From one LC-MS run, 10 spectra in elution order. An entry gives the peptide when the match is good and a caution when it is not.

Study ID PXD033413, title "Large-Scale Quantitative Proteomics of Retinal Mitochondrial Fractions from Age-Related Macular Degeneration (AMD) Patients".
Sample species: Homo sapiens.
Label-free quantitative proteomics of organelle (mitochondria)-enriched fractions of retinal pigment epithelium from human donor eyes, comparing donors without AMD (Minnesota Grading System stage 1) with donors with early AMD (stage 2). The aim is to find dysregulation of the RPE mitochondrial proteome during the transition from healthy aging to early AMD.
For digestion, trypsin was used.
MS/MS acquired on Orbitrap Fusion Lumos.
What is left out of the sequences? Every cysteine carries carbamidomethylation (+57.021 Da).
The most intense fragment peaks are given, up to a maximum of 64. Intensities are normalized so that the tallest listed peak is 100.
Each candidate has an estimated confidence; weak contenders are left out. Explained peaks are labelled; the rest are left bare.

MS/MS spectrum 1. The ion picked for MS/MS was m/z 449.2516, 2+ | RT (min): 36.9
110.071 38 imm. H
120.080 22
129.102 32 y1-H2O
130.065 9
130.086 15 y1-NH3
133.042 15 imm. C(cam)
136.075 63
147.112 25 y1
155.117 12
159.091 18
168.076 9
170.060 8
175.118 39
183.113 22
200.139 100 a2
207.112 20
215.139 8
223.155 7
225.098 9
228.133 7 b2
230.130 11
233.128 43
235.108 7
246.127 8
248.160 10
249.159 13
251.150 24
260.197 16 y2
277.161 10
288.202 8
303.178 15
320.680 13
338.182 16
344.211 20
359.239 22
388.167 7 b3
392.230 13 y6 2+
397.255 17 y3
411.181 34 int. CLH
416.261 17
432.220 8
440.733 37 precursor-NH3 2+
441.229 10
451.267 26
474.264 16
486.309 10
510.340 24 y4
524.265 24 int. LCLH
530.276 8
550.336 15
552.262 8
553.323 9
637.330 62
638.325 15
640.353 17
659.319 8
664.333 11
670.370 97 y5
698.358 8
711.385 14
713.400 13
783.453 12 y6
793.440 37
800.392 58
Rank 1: NLCLHLK 99%
Neutral mass: 896.489 Da

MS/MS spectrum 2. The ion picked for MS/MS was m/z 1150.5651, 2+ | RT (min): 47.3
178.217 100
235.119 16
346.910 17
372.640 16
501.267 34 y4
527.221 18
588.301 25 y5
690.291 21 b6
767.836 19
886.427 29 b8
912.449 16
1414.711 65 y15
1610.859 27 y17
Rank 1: TDKTDEPVPGASSATAALSPQEK 60%; something unlisted 40%
Neutral mass: 2299.116 Da

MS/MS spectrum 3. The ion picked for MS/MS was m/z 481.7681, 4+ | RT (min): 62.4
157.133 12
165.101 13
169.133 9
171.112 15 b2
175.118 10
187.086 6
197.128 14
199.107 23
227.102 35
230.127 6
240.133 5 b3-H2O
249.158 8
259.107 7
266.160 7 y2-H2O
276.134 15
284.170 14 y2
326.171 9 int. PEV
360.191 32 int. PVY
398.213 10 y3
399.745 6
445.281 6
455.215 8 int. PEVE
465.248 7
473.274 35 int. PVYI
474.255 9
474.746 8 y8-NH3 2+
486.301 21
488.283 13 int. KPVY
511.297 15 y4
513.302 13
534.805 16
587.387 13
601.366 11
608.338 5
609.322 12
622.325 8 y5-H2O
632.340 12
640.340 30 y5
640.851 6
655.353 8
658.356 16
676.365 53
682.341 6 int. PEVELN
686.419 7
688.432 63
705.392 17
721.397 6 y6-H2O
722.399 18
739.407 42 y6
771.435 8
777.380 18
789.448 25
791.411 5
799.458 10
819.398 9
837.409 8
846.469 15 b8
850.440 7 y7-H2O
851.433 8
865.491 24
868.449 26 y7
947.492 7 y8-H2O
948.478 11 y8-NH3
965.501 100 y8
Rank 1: GISTKPVYIPEVELNHK 99%
Neutral mass: 1923.043 Da

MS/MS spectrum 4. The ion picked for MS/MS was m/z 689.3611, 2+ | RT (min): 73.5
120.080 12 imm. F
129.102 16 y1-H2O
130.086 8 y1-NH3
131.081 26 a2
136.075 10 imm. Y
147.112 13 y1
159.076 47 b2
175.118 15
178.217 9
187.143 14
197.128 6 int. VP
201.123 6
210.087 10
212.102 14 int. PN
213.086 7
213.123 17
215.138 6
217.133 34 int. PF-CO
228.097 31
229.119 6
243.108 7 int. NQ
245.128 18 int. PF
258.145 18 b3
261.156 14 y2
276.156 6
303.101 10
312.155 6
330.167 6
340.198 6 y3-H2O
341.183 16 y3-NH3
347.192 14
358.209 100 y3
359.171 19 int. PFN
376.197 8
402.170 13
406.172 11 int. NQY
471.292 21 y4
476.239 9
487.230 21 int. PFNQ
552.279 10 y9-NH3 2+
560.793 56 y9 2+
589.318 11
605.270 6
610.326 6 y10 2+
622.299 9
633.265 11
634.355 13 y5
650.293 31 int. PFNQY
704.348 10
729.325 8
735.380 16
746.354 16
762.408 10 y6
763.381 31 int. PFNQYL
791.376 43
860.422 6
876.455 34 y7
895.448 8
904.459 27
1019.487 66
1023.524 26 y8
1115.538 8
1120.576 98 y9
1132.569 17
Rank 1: SAVPFNQYLPNK 99%
Neutral mass: 1376.708 Da
Probable second peptide in the scan: GSTLDLSDLEAEK/2 at m/z 689.34, with 276.156 (y2) | 347.192 (y3) | 589.318 (y5) | 704.348 (y6) | 791.376 (y7) | 904.459 (y8) | 1019.487 (y9) | 1132.569 (y10)

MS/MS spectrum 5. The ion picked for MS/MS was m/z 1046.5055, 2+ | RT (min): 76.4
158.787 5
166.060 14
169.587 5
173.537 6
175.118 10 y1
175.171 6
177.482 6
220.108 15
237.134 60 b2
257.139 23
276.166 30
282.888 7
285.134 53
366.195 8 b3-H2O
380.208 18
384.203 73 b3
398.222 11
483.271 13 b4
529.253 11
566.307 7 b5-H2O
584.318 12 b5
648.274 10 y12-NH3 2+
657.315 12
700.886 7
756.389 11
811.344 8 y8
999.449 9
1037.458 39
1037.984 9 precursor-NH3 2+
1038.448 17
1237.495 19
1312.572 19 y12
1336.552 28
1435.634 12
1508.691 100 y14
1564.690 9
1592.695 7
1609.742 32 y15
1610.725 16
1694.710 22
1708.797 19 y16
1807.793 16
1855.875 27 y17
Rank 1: VHFVTPVFQPEGAGACYGR 90%
Neutral mass: 2090.996 Da
Probable second peptide in the scan: HFIMQVVCEATQCPDTR/2 at m/z 1046.47, with 276.166 (y2) | 285.134 (b2) | 657.315 (b5) | 756.389 (b6) | 1237.495 (y10) | 1336.552 (y11) | 1435.634 (y12)

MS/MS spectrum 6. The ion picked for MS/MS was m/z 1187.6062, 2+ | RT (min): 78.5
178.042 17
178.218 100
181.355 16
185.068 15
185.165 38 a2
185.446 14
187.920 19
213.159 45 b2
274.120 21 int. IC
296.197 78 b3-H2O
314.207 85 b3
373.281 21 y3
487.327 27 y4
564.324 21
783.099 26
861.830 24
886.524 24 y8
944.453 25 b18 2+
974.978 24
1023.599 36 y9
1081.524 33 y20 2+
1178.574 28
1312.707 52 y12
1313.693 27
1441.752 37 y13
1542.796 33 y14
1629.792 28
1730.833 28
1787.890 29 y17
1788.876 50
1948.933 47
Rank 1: IVTICGTSTEGMTHTQAVNLLK 90%
Neutral mass: 2373.198 Da

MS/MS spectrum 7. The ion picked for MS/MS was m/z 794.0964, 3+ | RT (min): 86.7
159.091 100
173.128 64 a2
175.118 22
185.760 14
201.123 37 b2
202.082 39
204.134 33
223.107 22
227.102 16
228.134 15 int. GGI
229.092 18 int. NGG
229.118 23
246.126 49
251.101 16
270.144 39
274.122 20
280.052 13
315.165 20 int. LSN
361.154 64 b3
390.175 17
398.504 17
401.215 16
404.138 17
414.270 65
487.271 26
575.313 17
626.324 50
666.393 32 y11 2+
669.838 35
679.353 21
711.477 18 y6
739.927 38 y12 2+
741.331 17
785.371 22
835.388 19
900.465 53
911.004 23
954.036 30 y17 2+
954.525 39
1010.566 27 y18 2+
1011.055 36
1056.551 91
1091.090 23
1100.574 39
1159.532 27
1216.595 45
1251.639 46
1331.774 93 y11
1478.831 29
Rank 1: SLCLSNGGIFPETHRPLLLQK 90%
Neutral mass: 2379.267 Da

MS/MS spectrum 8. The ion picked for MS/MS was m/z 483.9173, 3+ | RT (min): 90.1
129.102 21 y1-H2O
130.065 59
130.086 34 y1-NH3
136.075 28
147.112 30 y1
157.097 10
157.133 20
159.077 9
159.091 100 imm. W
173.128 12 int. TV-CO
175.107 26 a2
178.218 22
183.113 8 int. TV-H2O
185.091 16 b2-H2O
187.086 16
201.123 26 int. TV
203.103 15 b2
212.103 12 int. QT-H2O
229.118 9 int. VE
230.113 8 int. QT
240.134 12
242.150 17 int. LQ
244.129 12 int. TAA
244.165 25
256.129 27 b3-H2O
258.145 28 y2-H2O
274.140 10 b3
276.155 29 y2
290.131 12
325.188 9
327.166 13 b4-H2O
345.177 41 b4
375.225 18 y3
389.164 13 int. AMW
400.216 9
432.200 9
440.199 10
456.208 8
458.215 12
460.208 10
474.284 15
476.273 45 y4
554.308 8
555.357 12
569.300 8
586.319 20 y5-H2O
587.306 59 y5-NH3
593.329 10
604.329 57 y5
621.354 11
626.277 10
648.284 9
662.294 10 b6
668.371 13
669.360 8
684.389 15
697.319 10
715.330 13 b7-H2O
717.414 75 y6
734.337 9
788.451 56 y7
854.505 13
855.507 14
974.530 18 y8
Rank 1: TTAAMWALQTVEK 99%
Neutral mass: 1448.730 Da

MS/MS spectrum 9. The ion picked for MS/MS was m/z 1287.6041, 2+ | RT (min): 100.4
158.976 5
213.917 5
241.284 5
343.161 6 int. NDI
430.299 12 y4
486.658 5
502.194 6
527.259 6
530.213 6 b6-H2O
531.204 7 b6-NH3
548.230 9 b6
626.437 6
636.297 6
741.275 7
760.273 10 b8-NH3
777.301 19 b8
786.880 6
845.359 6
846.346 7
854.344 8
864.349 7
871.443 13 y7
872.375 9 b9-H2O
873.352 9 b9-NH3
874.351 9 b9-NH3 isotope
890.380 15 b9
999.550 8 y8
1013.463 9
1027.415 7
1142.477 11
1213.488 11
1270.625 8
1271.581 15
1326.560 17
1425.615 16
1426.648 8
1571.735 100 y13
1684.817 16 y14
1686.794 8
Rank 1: SSTSNANDIIPECADKYYDALVK 90%
Neutral mass: 2573.194 Da

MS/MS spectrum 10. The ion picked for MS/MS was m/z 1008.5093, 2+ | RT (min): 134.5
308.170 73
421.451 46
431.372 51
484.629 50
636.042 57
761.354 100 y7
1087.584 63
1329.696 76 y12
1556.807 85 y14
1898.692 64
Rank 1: SWSVNLDQLLVSAGDQQR 60%; something unlisted 40%
Neutral mass: 2015.004 Da